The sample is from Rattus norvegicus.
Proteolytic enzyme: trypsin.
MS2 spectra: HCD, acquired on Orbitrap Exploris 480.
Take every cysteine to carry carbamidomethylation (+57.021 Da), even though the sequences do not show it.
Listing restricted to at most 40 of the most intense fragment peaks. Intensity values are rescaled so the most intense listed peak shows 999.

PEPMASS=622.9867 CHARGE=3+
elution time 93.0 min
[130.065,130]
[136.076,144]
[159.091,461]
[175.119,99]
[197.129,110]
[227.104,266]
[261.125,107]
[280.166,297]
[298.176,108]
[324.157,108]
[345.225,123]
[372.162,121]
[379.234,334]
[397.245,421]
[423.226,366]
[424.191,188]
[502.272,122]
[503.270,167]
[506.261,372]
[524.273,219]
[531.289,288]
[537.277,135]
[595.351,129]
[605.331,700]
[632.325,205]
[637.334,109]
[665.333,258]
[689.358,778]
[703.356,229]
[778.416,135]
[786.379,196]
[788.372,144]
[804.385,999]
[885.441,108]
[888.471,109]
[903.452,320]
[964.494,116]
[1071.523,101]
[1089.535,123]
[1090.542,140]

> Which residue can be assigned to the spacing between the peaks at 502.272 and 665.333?
The gap amounts to 163.061; the matching residue is tyrosine (Y) at residue mass 163.063.

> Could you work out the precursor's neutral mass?
Evaluating 3 × (m/z − 1.00728) gives 1865.938 Da.

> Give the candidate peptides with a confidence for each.
IQLM(ox)YIWVDGTGEGLR, secure

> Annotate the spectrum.
y1 175.119, y3 345.225, y5 531.289, y7 689.358, y8 804.385, y9 903.452, y10 1089.535, b4 502.272, b5 665.333, b6 778.416, b7 964.494, y8-H2O 786.379, y9-H2O 885.441, y10-H2O 1071.523, a5 637.334, int LM(ox) 261.125, int LM(ox)Y 424.191, int LM(ox)YI 537.277, Imm-Y 136.076, Imm-W 159.091, y10 isotope 1090.542